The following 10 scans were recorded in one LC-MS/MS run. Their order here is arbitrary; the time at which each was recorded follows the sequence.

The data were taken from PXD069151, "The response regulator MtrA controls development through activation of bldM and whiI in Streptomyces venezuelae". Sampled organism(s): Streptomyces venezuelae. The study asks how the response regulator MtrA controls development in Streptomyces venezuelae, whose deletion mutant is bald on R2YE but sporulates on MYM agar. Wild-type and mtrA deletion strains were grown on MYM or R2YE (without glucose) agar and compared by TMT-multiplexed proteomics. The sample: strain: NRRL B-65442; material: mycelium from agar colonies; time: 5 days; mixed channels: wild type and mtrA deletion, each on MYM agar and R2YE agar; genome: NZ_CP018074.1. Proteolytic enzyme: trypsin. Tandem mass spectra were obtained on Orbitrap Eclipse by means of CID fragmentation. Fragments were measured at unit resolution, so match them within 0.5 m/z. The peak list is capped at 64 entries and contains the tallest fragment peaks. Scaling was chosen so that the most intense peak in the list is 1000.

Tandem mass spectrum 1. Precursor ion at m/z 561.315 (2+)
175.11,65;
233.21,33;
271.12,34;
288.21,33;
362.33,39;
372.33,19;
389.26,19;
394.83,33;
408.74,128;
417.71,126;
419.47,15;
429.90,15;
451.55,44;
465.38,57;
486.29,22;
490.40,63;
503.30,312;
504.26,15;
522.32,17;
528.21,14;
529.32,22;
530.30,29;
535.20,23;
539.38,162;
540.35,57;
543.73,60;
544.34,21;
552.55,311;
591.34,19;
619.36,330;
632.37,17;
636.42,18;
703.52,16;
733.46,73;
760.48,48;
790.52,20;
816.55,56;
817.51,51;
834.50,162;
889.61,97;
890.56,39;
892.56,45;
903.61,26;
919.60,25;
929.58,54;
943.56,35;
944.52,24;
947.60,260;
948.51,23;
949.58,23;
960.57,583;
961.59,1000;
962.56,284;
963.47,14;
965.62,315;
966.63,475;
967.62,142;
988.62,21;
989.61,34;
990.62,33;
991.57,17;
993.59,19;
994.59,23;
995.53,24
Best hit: [TMTpro]-GGAENTLR, 0.99
Peak identities:
- 175.11: y1
- 288.21: y2
- 362.33: b1
- 486.29: y4-NH3
- 490.40: b3
- 503.30: y4
- 504.26: y4 isotope
- 552.55: precursor-H2O++
- 619.36: b4
- 733.46: b5
- 760.48: y7
- 816.55: b6-H2O
- 834.50: b6
- 919.60: a7
- 929.58: b7-H2O
- 947.60: b7
- 948.51: b7 isotope
RT (min): 34.6

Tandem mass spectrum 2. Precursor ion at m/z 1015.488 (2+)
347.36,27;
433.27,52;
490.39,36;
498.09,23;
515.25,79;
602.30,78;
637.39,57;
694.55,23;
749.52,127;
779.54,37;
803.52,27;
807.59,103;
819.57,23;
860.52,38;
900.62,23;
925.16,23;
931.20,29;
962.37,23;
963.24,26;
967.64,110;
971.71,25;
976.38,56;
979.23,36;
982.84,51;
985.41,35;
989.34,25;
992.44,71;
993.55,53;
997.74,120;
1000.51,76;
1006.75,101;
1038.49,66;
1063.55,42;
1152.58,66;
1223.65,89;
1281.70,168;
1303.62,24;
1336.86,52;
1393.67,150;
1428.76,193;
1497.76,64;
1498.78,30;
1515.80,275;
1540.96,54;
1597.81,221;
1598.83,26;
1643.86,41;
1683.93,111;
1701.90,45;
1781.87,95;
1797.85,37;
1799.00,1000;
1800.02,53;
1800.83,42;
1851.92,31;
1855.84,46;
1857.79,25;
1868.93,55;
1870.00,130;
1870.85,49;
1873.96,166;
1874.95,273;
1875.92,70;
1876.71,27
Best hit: [TMTpro]-QAFGVC[Carbamidomethyl]ANEFSPADGR, 0.99
Peak identities:
- 347.36: y3
- 433.27: b1
- 515.25: y5
- 602.30: y6
- 749.52: y7
- 779.54: a5
- 807.59: b5
- 860.52: y8-H2O
- 967.64: b6
- 992.44: y9
- 993.55: y9 isotope
- 1006.75: precursor-H2O++
- 1038.49: b7
- 1063.55: y10
- 1152.58: b8
- 1223.65: y11
- 1281.70: b9
- 1428.76: b10
- 1497.76: b11-H2O
- 1515.80: b11
- 1597.81: y15
- 1598.83: y15 isotope
- 1683.93: b13
- 1781.87: b14-NH3
- 1799.00: b14
- 1800.02: b14 isotope
- 1855.84: b15
RT (min): 70.1

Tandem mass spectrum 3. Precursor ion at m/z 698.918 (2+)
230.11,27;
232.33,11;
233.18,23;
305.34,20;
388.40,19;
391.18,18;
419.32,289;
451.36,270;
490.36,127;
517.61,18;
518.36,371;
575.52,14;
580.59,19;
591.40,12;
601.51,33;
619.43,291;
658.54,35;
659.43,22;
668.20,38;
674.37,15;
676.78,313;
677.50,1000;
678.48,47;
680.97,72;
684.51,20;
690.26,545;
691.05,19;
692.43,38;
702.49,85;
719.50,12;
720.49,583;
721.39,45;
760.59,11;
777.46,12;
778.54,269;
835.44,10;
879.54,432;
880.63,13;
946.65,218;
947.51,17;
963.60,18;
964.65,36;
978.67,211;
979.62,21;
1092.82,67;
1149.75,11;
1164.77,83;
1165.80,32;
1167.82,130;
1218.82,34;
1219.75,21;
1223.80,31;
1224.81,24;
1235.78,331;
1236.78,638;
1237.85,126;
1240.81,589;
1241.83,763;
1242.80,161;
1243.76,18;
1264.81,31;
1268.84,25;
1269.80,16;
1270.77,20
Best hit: [TMTpro]-NVTTPEK[TMTpro], 0.99
Peak identities:
- 419.32: b1
- 451.36: y1
- 490.36: a2
- 518.36: b2
- 591.40: a3
- 601.51: b3-H2O
- 619.43: b3
- 677.50: y3
- 678.48: y3 isotope
- 690.26: precursor-H2O++
- 692.43: a4
- 702.49: b4-H2O
- 720.49: b4
- 721.39: b4 isotope
- 778.54: y4
- 879.54: y5
- 880.63: y5 isotope
- 946.65: b6
- 947.51: b6 isotope
- 978.67: y6
- 979.62: y6 isotope
RT (min): 45.6

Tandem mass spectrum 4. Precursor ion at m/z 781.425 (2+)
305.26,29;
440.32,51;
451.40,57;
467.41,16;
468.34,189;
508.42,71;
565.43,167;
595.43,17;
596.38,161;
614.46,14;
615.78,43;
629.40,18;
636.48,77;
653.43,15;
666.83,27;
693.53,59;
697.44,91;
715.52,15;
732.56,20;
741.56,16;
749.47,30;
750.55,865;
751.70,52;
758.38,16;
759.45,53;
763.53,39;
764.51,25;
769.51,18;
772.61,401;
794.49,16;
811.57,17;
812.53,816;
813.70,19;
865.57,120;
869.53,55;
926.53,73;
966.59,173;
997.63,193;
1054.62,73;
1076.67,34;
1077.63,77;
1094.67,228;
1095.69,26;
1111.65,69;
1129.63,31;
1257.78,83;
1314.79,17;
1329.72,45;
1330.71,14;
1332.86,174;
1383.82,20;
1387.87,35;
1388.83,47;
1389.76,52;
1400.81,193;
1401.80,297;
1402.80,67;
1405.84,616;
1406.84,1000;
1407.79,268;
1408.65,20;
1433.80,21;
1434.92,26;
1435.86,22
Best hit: [TMTpro]-YQTDGGAGGK[TMTpro], 0.99
Peak identities:
- 440.32: a1
- 451.40: y1
- 468.34: b1
- 508.42: y2
- 565.43: y3
- 596.38: b2
- 636.48: y4
- 693.53: y5
- 697.44: b3
- 750.55: y6
- 751.70: y6 isotope
- 772.61: precursor-H2O++
- 794.49: b4-H2O
- 812.53: b4
- 813.70: b4 isotope
- 865.57: y7
- 869.53: b5
- 926.53: b6
- 966.59: y8
- 997.63: b7
- 1054.62: b8
- 1076.67: y9-H2O
- 1077.63: y9-NH3
- 1094.67: y9
- 1095.69: y9 isotope
- 1111.65: b9
RT (min): 40.7

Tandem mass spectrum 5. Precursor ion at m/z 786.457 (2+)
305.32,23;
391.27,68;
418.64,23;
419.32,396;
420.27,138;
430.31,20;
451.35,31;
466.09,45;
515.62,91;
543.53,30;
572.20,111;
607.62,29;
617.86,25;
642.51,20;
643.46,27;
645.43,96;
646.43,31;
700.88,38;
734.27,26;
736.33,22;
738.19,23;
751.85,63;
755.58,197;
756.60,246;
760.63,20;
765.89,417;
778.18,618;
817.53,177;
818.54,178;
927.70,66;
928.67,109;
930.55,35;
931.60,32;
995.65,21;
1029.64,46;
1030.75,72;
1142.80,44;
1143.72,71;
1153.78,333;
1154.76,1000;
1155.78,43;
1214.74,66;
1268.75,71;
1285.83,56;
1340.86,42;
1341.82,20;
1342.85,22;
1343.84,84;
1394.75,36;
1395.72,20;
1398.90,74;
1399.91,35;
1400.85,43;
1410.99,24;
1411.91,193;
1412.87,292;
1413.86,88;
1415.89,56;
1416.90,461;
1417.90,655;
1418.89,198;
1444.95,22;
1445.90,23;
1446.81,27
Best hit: [TMTpro]-NPEGDIVLAALR, 0.99
Peak identities:
- 391.27: a1
- 419.32: b1
- 420.27: b1 isotope
- 430.31: y4
- 543.53: y5
- 642.51: y6
- 645.43: b3
- 646.43: b3 isotope
- 755.58: y7
- 817.53: b5
- 927.70: y9
- 930.55: b6
- 1029.64: b7
- 1142.80: b8
- 1153.78: y11
RT (min): 81.0

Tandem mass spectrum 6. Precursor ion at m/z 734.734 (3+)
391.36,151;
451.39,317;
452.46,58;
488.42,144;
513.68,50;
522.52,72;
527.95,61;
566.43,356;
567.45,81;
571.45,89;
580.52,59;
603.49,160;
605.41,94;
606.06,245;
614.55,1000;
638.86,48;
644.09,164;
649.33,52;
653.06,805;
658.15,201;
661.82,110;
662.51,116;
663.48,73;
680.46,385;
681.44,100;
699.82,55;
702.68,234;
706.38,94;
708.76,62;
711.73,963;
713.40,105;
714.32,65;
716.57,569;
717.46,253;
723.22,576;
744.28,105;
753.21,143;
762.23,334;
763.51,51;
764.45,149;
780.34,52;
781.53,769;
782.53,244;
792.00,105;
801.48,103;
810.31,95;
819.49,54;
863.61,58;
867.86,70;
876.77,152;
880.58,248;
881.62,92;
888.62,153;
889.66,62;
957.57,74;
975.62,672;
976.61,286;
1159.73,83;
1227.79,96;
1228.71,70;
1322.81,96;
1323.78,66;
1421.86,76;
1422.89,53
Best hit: [TMTpro]-GQLLDGSPSYVTNDK[TMTpro], 0.99
Peak identities:
- 391.36: y4++
- 451.39: y1
- 452.46: y1 isotope
- 488.42: b7++
- 522.52: y6++
- 527.95: b8-H2O++
- 566.43: y2
- 567.45: y2 isotope
- 571.45: b9-H2O++
- 580.52: b9++
- 603.49: b3
- 605.41: y8-H2O++
- 614.55: y8++
- 653.06: b10-H2O++
- 658.15: y9++
- 661.82: b10++
- 680.46: y3
- 681.44: y3 isotope
- 702.68: b11-H2O++
- 711.73: b11++
- 716.57: b4
- 717.46: b4 isotope
- 744.28: y11++
- 753.21: b12-H2O++
- 762.23: b12++
- 763.51: y4-H2O
- 764.45: y4-NH3
- 781.53: y4
- 782.53: y4 isotope
- 863.61: y5-NH3
- 876.77: b14++
- 880.58: y5
- 881.62: y5 isotope
- 888.62: b6
- 889.66: b6 isotope
- 957.57: b7-H2O
- 975.62: b7
- 976.61: b7 isotope
- 1159.73: b9
- 1227.79: y8
- 1228.71: y8 isotope
- 1322.81: b10
- 1323.78: b10 isotope
- 1421.86: b11
- 1422.89: b11 isotope
RT (min): 64.1

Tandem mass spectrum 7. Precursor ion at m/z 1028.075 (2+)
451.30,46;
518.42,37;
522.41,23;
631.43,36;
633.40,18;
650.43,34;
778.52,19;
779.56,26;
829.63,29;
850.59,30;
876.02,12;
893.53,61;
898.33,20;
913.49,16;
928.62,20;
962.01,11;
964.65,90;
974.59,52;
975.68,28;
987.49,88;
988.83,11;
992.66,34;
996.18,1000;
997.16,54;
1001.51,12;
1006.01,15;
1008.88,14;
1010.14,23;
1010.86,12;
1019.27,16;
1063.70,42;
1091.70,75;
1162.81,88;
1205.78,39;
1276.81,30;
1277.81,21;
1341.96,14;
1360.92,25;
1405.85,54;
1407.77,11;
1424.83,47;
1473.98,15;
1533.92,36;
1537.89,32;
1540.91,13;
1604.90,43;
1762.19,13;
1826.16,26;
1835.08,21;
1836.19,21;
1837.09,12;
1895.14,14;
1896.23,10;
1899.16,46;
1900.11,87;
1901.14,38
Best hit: [TMTpro]-GGVIM[Oxidation]DVVNAEQAK[TMTpro], 0.99
Peak identities:
- 451.30: y1
- 518.42: b3
- 522.41: y2
- 631.43: b4
- 650.43: y3
- 778.52: b5
- 779.56: y4
- 850.59: y5
- 893.53: b6
- 964.65: y6
- 974.59: b7-H2O
- 975.68: b7-H2O isotope
- 992.66: b7
- 1091.70: b8
- 1162.81: y8
- 1205.78: b9
- 1276.81: b10
- 1405.85: b11
- 1424.83: y10
- 1533.92: b12
- 1537.89: y11
- 1604.90: b13
RT (min): 70.1

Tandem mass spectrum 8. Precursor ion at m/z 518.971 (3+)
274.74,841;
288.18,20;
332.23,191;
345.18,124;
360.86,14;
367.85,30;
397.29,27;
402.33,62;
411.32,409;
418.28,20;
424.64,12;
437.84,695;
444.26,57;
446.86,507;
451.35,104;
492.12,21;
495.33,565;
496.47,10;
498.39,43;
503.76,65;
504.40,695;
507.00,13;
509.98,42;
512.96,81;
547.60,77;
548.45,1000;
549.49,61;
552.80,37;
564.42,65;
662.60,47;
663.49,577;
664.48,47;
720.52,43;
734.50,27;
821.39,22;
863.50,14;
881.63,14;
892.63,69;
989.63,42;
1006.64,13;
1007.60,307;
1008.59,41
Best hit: [TMTpro]-GTTVGTADPK[TMTpro], 0.99
Peak identities:
- 274.74: y2++
- 332.23: y3++ or b4++
- 367.85: y4++
- 402.33: b6-H2O++
- 411.32: b6++
- 437.84: b7-H2O++ or y6-H2O++
- 446.86: y6++ or b7++
- 451.35: y1
- 495.33: b8-H2O++
- 504.40: b8++
- 512.96: precursor-H2O+++
- 548.45: y2
- 549.49: y2 isotope
- 552.80: b9++
- 564.42: b3
- 663.49: y3 or b4
- 720.52: b5
- 734.50: y4
- 989.63: b8-H2O
- 1007.60: b8
- 1008.59: b8 isotope
RT (min): 45.1

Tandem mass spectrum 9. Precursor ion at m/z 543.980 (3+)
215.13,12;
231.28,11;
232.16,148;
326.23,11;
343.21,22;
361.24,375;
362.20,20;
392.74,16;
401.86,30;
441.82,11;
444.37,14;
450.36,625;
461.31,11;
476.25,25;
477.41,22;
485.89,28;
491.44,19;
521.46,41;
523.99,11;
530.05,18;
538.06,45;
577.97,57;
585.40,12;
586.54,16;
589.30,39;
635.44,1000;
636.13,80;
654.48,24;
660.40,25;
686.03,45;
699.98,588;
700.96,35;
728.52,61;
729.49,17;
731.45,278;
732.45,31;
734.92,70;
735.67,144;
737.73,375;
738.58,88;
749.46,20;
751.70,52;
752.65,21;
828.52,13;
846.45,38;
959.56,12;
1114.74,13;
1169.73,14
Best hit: [TMTpro]-RPLLDAALDEGR, 0.99
Peak identities:
- 232.16: y2
- 343.21: y3-H2O
- 361.24: y3
- 362.20: y3 isotope
- 450.36: b5++
- 476.25: y4
- 485.89: b6++
- 521.46: b7++
- 538.06: precursor-H2O+++
- 577.97: b8++
- 589.30: y5
- 635.44: b9++
- 654.48: b3-NH3
- 660.40: y6
- 699.98: b10++
- 728.52: b11++
- 731.45: y7
- 732.45: y7 isotope
- 846.45: y8
- 959.56: y9
- 1169.73: y11
RT (min): 63.6

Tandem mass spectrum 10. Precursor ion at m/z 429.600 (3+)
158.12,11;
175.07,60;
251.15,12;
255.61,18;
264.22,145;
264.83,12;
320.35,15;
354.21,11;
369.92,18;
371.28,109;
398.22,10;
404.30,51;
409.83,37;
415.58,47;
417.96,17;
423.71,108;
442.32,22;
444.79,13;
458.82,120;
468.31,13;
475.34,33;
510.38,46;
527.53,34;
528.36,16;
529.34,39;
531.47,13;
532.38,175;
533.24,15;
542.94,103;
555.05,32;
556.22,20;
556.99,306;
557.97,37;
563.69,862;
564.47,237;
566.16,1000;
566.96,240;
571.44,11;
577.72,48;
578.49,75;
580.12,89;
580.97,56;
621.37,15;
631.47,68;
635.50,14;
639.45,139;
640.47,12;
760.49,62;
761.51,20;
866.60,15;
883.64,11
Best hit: [TMTpro]-VAGVERPVR, 0.99
Peak identities:
- 175.07: y1
- 264.22: y4++
- 371.28: y3
- 404.30: b1
- 423.71: precursor-H2O+++
- 442.32: y8++
- 458.82: b6++
- 475.34: b2
- 510.38: y4-NH3
- 532.38: b3
- 533.24: b3 isotope
- 556.99: b8++
- 631.47: b4
- 639.45: y5-NH3
- 640.47: y5-NH3 isotope
- 760.49: b5
- 761.51: b5 isotope
RT (min): 40.5